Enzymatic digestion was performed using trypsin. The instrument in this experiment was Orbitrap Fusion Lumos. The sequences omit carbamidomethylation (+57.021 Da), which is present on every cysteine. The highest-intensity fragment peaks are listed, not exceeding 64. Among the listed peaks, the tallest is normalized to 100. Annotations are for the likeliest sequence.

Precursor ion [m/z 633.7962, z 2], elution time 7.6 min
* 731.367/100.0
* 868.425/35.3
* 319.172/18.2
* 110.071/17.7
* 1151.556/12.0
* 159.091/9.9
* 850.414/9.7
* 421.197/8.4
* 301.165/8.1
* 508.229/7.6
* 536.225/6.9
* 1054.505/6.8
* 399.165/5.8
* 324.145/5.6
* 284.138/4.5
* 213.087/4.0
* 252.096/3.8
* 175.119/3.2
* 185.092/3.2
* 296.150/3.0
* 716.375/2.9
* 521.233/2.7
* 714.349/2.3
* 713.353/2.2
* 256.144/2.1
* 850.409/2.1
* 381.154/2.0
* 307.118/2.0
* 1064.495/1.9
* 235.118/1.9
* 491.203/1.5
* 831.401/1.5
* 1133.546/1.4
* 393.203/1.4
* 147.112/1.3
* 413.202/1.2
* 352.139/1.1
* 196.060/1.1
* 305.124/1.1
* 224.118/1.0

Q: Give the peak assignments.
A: 110.07 immonium H | 159.09 immonium W | 175.12 y1 | 185.09 a2 | 213.09 b2 | 235.12 internal-HP | 256.14 internal-PW-CO | 284.14 internal-PW | 296.15 internal-WH-CO | 319.17 y3 | 324.15 internal-WH | 381.15 b3-H2O | 399.17 b3 | 413.20 internal-PLSD | 421.20 internal-PWH | 508.23 a4 | 521.23 y5 | 536.23 b4 | 713.35 y7-H2O | 731.37 y7 | 850.41 y8-H2O | 868.43 y8 | 1054.51 y9 | 1133.55 y10-H2O | 1151.56 y10

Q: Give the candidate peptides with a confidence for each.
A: DPWHPLSDGSR, confident

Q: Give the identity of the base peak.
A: The signal at m/z 731.367 corresponds to y7, namely the last 7 residues (PLSDGSR), charge 1+.

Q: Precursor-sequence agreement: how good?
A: Theory gives m/z 633.7967; the error is then -0.8 ppm.

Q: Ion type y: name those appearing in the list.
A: y1, y3, y5, y7, y8, y9 and y10.